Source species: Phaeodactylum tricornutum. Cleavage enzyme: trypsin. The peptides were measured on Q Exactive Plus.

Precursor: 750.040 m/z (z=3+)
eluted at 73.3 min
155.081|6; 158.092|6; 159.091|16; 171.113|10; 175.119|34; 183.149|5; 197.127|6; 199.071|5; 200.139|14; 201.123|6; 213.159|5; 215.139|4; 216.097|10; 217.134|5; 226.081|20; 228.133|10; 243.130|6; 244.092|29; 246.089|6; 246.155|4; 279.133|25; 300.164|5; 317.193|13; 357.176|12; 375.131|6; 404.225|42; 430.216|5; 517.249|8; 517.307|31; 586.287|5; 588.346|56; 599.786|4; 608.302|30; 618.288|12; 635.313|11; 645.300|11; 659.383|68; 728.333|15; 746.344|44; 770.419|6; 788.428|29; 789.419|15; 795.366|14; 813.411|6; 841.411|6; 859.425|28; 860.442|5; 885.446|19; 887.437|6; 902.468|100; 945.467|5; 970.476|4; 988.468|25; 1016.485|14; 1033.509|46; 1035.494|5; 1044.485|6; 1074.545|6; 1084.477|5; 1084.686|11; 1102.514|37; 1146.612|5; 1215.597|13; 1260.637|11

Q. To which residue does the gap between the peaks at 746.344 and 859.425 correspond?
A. Subtraction gives 113.081, which matches the residue mass of leucine or isoleucine (L/I) (113.084).

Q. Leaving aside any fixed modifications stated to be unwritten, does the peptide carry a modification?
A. No, there is none to report.

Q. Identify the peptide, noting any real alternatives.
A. TPGFSGAQLENLMNEAAISAAR
Reliability: 99%
Other possibilities: none found

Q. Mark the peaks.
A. internal PG (155.081), y1-NH3 (158.092), a2 (171.113), y1 (175.119), internal IS (201.123), internal SGA (216.097), internal EN-H2O (226.081), a3 (228.133), internal EN (244.092), internal MN (246.089), y2 (246.155), y3-NH3 (300.164), y3 (317.193), internal LEN (357.176), internal MNE (375.131), y4 (404.225), y5 (517.307), y6 (588.346), b7 (618.288), y7 (659.383), b8-H2O (728.333), b8 (746.344), y8-H2O (770.419), y8 (788.428), b9-H2O (841.411), b9 (859.425), y9-NH3 (885.446), y9 (902.468), b10 (988.468), y10-NH3 (1016.485), y10 (1033.509), b11 (1102.514), b12 (1215.597), y12 (1260.637)

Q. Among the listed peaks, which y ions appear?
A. y1, y2, y3, y4, y5, y6, y7, y8, y9, y10 and y12.

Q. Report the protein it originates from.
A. AAA+ ATPase domain-containing protein (PHATRDRAFT_17504, B7FPI1), residues 396 to 417.